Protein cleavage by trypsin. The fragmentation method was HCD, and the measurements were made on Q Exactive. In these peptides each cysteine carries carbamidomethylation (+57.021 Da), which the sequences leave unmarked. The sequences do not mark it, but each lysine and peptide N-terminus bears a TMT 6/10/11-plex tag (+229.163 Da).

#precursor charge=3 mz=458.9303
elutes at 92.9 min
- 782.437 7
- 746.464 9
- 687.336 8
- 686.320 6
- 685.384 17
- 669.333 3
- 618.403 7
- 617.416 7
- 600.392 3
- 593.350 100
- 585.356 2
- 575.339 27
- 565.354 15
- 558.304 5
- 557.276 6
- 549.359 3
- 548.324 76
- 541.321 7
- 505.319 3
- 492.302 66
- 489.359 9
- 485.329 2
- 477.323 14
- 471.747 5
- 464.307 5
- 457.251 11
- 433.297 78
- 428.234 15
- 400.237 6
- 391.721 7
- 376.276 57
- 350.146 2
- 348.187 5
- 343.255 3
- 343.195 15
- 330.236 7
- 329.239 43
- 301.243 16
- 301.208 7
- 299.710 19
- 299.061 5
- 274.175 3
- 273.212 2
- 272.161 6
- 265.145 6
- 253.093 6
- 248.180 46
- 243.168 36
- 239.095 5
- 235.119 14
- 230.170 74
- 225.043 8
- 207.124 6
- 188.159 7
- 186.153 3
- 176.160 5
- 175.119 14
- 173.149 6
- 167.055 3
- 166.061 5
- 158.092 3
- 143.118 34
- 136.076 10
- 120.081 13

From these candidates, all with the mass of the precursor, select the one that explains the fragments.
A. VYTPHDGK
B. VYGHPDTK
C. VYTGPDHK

A. Totals of matched b and y ions: 11 for A, 4 for B and 6 for C.

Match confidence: confident
Peaks accounted for: 593.350: b3, 433.297: y2, 548.324: y3, 230.170: cleaved tag, 492.302: b2, 376.276: y1, 329.239: b1, 575.339: b3-H2O, 685.384: y4, 301.243: a1, 565.354: a3, 343.195: y4^2, 235.119: internal PH, 136.076: imm(Y), 391.721: y5^2, 782.437: y5, 207.124: internal PH-CO, 253.093: internal HD, 471.747: b6^2, 464.307: a2, 350.146: internal PHD